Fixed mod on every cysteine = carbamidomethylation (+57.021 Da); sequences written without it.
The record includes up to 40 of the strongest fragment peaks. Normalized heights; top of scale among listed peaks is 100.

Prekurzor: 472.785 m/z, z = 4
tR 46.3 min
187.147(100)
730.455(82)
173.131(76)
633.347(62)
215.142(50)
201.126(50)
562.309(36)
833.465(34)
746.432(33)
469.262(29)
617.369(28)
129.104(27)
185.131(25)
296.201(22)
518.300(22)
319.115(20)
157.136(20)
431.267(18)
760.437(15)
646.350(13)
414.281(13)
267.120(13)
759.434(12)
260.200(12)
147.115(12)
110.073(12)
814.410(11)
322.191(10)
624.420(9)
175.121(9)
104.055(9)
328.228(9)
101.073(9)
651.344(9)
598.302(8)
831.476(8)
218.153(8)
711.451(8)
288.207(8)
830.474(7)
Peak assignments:
147.115  y1 +K
218.153  y2 +A
414.281  y4 +PV
624.420  y6 +PL
711.451  y7 +S
201.126  b2 +TV
129.104  y1-H2O
831.476  y8-NH3
173.131  a2
101.073  imm(Q)
110.073  imm(H)
Best match: TVEILKQDLHSPLPVAK
Reliability: strong, 90%
Molecular formula: C86H146N22O25 | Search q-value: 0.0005 | Source protein: ATP synthase subunit alpha (atpA, A0AAW9K0G7) | Residues: 416-432 | Taxon: Carnobacterium maltaromaticum | Measured neutral mass: 1887.111 Da | Order not fixed by the main ion series: T1-V2, E3-H10, P12-L13, P14-V15
Likely co-fragmented peptide: TILVTEIR (2+), giving y1 175.121, b2 215.142, y2 288.207, b3 328.228, y4 518.300, y5 617.369, y6 730.455

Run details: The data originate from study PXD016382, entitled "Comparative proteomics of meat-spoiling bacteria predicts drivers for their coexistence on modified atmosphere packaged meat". Recorded for this sample: material: bacterial cells; medium: meat simulation medium; time: exponential growth phase. Digestion was done with trypsin. Tandem mass spectra were obtained on Q Exactive HF-X by means of HCD fragmentation.